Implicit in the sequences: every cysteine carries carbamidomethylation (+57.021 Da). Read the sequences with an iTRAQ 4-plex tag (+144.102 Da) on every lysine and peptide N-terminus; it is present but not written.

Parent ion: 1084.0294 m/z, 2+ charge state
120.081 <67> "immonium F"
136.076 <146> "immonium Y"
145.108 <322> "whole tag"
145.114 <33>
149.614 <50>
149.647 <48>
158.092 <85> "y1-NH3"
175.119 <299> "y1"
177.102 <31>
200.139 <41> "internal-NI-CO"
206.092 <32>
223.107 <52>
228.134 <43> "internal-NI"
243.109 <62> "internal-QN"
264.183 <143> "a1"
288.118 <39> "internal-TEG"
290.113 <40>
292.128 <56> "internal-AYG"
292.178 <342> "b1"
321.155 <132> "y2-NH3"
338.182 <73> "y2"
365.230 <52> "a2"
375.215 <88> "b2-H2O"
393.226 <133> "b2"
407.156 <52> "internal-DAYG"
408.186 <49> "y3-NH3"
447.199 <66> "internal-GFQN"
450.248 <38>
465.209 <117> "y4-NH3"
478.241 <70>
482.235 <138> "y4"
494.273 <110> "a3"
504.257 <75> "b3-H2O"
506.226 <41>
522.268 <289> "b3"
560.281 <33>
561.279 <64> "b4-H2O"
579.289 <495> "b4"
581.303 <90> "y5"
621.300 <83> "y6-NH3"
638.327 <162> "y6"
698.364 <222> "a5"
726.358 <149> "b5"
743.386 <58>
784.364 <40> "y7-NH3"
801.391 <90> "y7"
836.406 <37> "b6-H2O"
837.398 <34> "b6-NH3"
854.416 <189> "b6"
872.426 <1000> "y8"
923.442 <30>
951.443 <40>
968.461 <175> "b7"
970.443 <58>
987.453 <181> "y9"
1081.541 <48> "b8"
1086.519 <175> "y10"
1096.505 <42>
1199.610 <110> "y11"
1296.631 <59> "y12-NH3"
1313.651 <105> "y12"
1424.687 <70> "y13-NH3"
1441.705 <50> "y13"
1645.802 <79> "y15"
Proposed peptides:
  FTEGFQNIVDAYGVGSYR (99%)
Chemical formula: C96[13C]3H143N24[15N]O30
Calculated mass: 2166.0504 Da
Precursor mass error: -2.8 ppm
Explained intensity: 91%
Cleavages seen: 16 of 17
Organism: Mus musculus
Measured neutral mass: 2166.044 Da

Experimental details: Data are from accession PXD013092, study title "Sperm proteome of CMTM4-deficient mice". Organism of origin: Mus musculus. Sample conditions: material: sperm; itraq mix: Cmtm4 knockout and wild type. The protease here was trypsin. The instrument used was Q Exactive.